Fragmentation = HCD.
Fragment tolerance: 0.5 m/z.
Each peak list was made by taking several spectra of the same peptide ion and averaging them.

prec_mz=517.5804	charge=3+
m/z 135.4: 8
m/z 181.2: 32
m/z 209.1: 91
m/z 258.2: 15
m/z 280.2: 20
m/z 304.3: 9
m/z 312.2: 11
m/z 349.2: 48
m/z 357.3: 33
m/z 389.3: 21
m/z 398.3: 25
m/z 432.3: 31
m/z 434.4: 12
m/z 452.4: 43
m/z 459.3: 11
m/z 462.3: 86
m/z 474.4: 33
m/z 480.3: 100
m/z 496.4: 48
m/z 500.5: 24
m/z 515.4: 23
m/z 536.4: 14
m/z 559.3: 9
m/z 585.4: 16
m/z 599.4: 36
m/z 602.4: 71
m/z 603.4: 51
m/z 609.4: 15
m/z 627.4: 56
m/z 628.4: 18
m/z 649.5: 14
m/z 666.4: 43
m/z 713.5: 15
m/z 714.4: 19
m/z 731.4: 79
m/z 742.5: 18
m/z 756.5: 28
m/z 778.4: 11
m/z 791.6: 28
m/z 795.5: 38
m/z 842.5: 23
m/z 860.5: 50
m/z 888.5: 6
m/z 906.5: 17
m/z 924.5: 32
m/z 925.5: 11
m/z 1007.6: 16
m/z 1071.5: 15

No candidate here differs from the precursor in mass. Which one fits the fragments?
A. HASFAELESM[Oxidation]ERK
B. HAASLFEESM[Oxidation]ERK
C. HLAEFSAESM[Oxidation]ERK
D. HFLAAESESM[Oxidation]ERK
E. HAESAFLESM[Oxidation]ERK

It is B, HAASLFEESM[Oxidation]ERK.

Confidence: 0.99
Peaks accounted for:
| m/z | ion |
|---|---|
| 181.2 | a2 |
| 209.1 | b2 |
| 280.2 | b3 |
| 349.2 | b4-18 |
| 389.3 | y6-18^2 |
| 398.3 | y6^2 |
| 432.3 | y3 |
| 434.4 | b8-18^2 |
| 462.3 | b5-18 |
| 480.3 | b5 |
| 536.4 | y8^2 |
| 609.4 | b6-18 |
| 627.4 | b6 |
| 628.4 | b6 iso1 |
| 649.5 | y5-17 |
| 666.4 | y5 |
| 756.5 | b7 |
| 778.4 | y6-17 |
| 795.5 | y6 |
| 924.5 | y7 |
| 925.5 | y7 iso1 |
| 1071.5 | y8 |